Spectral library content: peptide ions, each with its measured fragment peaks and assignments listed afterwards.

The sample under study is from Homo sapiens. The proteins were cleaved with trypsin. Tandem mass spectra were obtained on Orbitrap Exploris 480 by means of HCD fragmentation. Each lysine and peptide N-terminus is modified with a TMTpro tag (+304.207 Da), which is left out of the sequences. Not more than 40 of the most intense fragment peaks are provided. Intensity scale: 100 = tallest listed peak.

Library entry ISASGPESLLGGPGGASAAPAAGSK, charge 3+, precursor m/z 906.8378
110.0714  42,
120.0809  32,
136.0759  24,
141.1024  15 int. AP-CO,
155.0818  16 int. GP,
169.0974  14 int. AP,
175.1190  27,
212.1031  25 int. GGP,
226.6659  13,
230.1704  45,
233.1806  17,
269.1248  15 int. GGPG,
283.1396  19 int. PGGA,
296.1246  15,
305.2147  54 intact tag,
388.2880  23,
390.3044  13 a1,
418.2988  31 b1,
451.3202  49 y1,
505.3306  15 b2,
527.2943  16,
538.3532  18 y2,
564.4039  12,
576.3675  17 b3,
595.3738  33 y3,
633.3527  17,
663.3994  40 b4,
666.4100  28 y4,
720.4221  37 b5,
730.8774  20,
737.4456  13 y5,
774.5400  20,
834.5002  100 y6,
946.5175  13 b7,
1015.5358  23 b8-H2O,
1033.5466  23 b8,
1061.5820  13,
1146.6338  14 b9,
1259.7194  18 b10,
1374.7661  15
Reliability: 99%